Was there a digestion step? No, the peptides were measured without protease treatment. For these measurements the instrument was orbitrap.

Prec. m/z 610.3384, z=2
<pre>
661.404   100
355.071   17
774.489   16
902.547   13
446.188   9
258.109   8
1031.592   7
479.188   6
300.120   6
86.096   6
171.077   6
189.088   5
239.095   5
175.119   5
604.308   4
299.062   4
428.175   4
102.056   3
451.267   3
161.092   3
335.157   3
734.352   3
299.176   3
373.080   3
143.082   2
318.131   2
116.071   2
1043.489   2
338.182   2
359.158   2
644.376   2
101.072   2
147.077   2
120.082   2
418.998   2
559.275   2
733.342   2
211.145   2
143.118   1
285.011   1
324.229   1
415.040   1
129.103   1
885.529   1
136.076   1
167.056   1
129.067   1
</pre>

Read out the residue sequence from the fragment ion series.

Precursor: m/z 610.3384; charge: 2+; neutral mass: 1218.662 Da.

Start at 19.018 (water plus a proton) and follow the y series from the C-terminus:
y1 175.119: +156.101 = R
y2 338.182: +163.063 = Y
y3 451.267: +113.085 = L/I
y5 661.404: +210.137 = tentatively L/I + P, order unknown
y6 774.489: +113.085 = L/I
y7 902.547: +128.058 = Q
y8 1031.592: +129.045 = E
Delta mass, final y ion to intact peptide (MH+): 188.08 = tentatively G + M, or S + T, order unknown

The b-ion series, read from the N-terminus, with a start of 1.007 (one proton):
b2 189.088: +188.081 = tentatively G + M, or S + T, order unknown
b3 318.131: +129.043 = E
b4 446.188: +128.057 = Q
b5 559.275: +113.087 = L/I

That gives (188.081 Da)EQL(210.137 Da)LYR; these steps do not settle the rest. I and L are not distinguished.

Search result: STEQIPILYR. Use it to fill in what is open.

The gap of 188.081 is ST, calculated 188.080.
The gap of 210.137 is PI, calculated 210.137.
The peptide's calculated mass is 1218.661 Da.

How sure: 0.99
Fragment matches:
175.12 → y1
338.18 → y2
451.27 → y3
661.40 → y5
774.49 → y6
902.55 → y7
1031.59 → y8
189.09 → b2
318.13 → b3
446.19 → b4
559.28 → b5
644.38 → y5-NH3
885.53 → y7-NH3
171.08 → b2-H2O
300.12 → b3-H2O
428.18 → b4-H2O
161.09 → a2
211.15 → int. IP
258.11 → int. EQ
324.23 → int. IPI
359.16 → int. TEQ
86.10 → imm. L/I
101.07 → imm. Q
102.06 → imm. E
136.08 → imm. Y